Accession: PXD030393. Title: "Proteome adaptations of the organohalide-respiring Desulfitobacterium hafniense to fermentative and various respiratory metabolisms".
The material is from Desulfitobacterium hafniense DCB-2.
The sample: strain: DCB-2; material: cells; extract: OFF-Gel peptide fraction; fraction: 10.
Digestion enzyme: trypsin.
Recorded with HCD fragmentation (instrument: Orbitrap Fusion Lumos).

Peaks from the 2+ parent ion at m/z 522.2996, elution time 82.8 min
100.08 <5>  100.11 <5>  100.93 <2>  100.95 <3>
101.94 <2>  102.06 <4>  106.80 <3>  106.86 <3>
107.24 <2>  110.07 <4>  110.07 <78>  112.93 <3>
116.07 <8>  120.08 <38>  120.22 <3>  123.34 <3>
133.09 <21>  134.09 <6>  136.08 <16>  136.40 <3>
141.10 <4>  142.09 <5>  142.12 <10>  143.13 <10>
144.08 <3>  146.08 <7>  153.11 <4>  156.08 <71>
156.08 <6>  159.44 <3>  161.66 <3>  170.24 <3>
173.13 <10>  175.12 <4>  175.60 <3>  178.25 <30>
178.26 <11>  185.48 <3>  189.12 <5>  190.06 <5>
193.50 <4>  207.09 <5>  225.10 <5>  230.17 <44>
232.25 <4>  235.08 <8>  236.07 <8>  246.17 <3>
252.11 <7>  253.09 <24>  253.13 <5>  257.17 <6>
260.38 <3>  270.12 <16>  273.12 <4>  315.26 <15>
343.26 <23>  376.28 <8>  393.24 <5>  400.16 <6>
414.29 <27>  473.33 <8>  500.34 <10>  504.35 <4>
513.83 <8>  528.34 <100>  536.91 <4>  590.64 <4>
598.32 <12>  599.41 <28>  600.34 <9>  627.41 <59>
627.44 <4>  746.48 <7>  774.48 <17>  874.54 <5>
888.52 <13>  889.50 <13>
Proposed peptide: (tmt)-IANVFNH
How sure: firm
Mods: a TMT 6/10/11-plex tag on the N-terminus
Molecular formula: C45[13C]4H75N12[15N]O12
Matched intensity: 61%
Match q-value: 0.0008
Taxon: Desulfitobacterium hafniense
Specificity: one end was not made by the enzyme
Order taken from the database: none
Peak labels: 528.34 = b3 | 110.07 = imm. H | 156.08 = y1 | 627.41 = b4 | 230.17 = tag ion | 120.08 = imm. F | 599.41 = a4 | 414.29 = b2 | 253.09 = y2-17 | 343.26 = b1 | 774.48 = b5 | 270.12 = y2 | 315.26 = a1 | 888.52 = b6 | 500.34 = a3 | 746.48 = a5 | 252.11 = y2-18 | 400.16 = y3-17